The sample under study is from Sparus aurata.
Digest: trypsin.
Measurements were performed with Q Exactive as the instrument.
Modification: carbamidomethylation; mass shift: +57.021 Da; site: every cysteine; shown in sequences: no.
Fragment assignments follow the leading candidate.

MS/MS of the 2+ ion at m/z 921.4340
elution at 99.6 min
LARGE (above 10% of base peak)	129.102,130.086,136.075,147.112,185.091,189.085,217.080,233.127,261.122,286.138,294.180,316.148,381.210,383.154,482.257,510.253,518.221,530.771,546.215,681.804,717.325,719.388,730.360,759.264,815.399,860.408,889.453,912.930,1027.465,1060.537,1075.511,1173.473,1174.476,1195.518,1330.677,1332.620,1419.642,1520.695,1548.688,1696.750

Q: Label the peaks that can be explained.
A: 147.112 [y1+ +K], 294.180 [y2+ +F], 510.253 [y4+ +SE], 1027.465 [y8+], 730.360 [y11++ +YIR], 383.154 [b4+], 546.215 [b5+ +Y], 815.399 [b7+ +IR], 1075.511 [b9+ +PY], 1332.620 [b11+ +QE], 1419.642 [b12+ +S], 1548.688 [b13+ +E], 129.102 [y1-H2O+], 130.086 [y1-NH3+], 518.221 [a5+], 1520.695 [a13+], 189.085 [ES-CO internal], 217.080 [ES internal], 233.127 [PY-CO internal], 261.122 [PY internal], 136.075 [immonium Y]

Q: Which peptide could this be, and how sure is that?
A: [-17.0265]-QGVDYIRPYQESEFK (90%)

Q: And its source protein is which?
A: Proteasome subunit beta (LOC115579010, A0A671XE49), residues 222 to 236.

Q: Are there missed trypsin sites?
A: It has none.

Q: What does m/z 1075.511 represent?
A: The ion at m/z 1075.511 is b9+, corresponding to the first 9 residues (QGVDYIRPY), charge 1+.

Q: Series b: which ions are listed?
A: b4, b5, b7, b9, b11, b12 and b13.